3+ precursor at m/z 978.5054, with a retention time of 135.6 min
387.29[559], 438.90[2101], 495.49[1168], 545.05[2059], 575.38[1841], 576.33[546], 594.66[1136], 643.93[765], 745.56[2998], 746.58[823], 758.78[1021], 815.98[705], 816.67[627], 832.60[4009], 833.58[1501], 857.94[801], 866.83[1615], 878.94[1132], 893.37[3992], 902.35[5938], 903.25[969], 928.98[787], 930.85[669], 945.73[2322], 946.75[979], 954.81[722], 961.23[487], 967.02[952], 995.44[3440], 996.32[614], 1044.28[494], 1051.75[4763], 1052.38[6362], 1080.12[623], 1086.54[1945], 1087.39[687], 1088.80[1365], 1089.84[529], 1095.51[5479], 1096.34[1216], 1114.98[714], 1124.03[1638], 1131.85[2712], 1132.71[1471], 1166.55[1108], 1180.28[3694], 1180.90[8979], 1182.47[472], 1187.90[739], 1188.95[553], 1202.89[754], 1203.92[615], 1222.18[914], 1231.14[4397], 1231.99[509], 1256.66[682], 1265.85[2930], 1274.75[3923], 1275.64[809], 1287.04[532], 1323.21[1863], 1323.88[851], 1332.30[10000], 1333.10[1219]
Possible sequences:
1. [TMTpro]-SHEFALVVVNDDTAWLSGLTSDPR 99%
PTMs: a TMTpro tag on the N-terminus; Share of listed intensity explained: 48%; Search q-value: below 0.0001; From protein: BRISC and BRCA1-A complex member 1 (BABAM1, Q9NWV8); Taxon: Homo sapiens; Stretches of unproven order: S1-A5, N10-T13, T20-S21, D22-R24
Labelled peaks: y3 (387.29), y5 (575.38), y7 (745.56), y8 (832.60), y9 (945.73), y10 (1131.85), y11 (1202.89), b5++ (438.90), b6++ (495.49), b7 (1088.80), b7++ (545.05), b8 (1187.90), b8++ (594.66), b9 (1287.04), b13++ (866.83), b14++ (902.35), b15++ (995.44), b16++ (1051.75), b17++ (1095.51), b18++ (1124.03), b19++ (1180.28), b11++ or y14-H2O++ (758.78), y5 isotope (576.33), y7 isotope (746.58), y8 isotope (833.58), y9 isotope (946.75), b7 isotope (1089.84), y10 isotope (1132.71), b8 isotope (1188.95), y11 isotope (1203.92)

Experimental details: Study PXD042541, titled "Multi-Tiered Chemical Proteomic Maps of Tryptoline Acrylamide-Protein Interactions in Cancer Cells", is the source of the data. Sample species: Homo sapiens. Experimental condition: strain: Ramos; material: cells. Digestion protease: trypsin. Precursor fragmentation: CID. Fragment m/z values are accurate only to about 0.5.